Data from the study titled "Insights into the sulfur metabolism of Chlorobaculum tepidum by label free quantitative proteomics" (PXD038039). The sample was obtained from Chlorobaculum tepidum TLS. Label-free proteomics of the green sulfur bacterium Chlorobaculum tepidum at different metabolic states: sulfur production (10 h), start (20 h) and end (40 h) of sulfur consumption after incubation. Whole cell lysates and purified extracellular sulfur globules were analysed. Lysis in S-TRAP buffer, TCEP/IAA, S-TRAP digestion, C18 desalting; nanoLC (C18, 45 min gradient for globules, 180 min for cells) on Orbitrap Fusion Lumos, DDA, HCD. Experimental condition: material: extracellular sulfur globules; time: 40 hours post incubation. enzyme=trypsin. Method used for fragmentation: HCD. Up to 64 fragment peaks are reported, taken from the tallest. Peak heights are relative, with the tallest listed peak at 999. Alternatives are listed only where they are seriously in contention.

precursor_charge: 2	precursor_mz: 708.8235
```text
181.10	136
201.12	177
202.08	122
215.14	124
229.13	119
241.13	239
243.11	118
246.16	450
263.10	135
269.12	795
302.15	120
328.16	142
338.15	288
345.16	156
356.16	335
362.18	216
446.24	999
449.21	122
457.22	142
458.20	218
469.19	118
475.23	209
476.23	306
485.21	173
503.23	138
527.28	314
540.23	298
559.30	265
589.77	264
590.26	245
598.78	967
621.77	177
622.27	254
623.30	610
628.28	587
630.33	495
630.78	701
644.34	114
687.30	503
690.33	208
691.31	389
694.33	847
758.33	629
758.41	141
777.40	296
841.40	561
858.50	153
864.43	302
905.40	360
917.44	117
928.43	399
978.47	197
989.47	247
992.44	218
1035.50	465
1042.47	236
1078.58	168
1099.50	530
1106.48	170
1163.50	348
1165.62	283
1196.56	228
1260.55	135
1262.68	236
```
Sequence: GVPGNSFAFAM[+15.9949]M[+15.9949]R (confident)
Elemental formula: C61H93N17O18S2; Theoretical neutral mass: 1415.6326 Da; Explained intensity: 44%; Bond coverage: 9 of 12; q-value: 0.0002; Protein's organism: Chlorobaculum tepidum; Residues whose order the peaks leave open: G1-V2, M11-R13
Peaks accounted for: 469.19 -> y3, 476.23 -> y4-CH4SO, 540.23 -> y4, 598.78 -> y11-CH4SO++, 621.77 -> y11-H2O++, 622.27 -> y11-NH3++, 623.30 -> y5-CH4SO, 630.78 -> y11++, 687.30 -> y5, 694.33 -> y6-CH4SO, 758.33 -> y6, 841.40 -> y7-CH4SO, 905.40 -> y7, 928.43 -> y8-CH4SO, 992.44 -> y8, 1042.47 -> y9-CH4SO, 1099.50 -> y10-CH4SO, 1106.48 -> y9, 1163.50 -> y10, 1196.56 -> y11-CH4SO, 1260.55 -> y11